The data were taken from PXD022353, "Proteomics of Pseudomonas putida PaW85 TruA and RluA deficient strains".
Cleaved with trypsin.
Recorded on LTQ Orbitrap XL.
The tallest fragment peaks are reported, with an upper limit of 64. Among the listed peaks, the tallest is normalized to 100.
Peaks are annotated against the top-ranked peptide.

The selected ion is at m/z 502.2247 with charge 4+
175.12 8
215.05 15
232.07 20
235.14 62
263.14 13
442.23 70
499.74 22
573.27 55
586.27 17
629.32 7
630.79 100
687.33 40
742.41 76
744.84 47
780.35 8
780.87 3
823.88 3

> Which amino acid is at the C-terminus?
Arginine [R].

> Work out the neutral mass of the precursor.
From (m/z − 1.00728) × 4 we get 2004.870 Da.

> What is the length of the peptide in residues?
A total of 18 residues.

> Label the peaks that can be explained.
ion	m/z
y1	175.12
b2	232.07
y8++	442.23
y9++	499.74
y10++	573.27
y11++	630.79
y12++	687.33
y13++	744.84
y14++	780.35
y15++	823.88

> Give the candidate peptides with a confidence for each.
AC[+57.0215]QSADIDFDGREAHSAR
Confidence in the match: very strong